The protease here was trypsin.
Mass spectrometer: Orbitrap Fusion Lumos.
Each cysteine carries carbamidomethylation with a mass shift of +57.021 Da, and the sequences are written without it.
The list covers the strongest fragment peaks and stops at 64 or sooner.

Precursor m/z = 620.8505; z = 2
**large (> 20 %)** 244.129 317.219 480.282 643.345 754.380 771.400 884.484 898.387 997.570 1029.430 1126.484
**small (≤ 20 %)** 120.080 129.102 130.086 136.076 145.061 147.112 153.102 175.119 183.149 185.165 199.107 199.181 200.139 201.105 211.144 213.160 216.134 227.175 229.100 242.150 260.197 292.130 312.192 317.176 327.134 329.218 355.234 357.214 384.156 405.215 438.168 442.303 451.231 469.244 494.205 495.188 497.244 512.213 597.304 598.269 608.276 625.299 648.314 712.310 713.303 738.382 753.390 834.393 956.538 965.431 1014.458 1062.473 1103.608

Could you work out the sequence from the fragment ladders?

The neutral mass calculated from the precursor m/z 620.8505 and charge 2+ is 1239.686 Da.

y series, read from the C-terminus, starting from water plus a proton (19.018):
y1 147.112: +128.094 = K
y2 260.197: +113.085 = L/I
y3 317.219: +57.022 = G
y4 480.282: +163.063 = Y
y5 643.345: +163.063 = Y
y6 771.400: +128.055 = Q
y7 884.484: +113.084 = L/I
y8 997.570: +113.086 = L/I
Subtract the last y ion from the whole peptide (MH+): 243.12 = a gap, perhaps D + K, or R + S

b ions, from the N-terminus, starting at a proton (1.007):
b2 145.061: +144.054 = a gap, perhaps G + S
b3 244.129: +99.068 = V
b4 357.214: +113.085 = L/I

The steps fix (144.054 Da)VLLQYYGLK, where a mass stands for residues that they leave open. L = Leu or Ile.

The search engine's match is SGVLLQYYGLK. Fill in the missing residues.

The gap of 144.054 is SG, calculated 144.053.
The whole peptide comes to 1239.686 Da, against 1239.686 measured.

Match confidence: 0.99
Peak assignments: 884.48 y7, 997.57 y8, 244.13 b3, 771.40 y6, 643.35 y5, 754.38 y6-NH3, 480.28 y4, 317.22 y3, 357.21 b4, 136.08 imm(Y), 199.18 int. LL-CO, 242.15 int. LQ, 147.11 y1, 384.16 int. YYG, 355.23 int. LLQ, 129.10 y1-H2O, 216.13 a3, 145.06 b2, 329.22 a4, 185.17 int. VL-CO, 405.22 int. LQY, 512.21 int. QYYG, 130.09 y1-NH3, 292.13 int. QY, 327.13 int. YY, 260.20 y2, 213.16 int. VL, 227.18 int. LL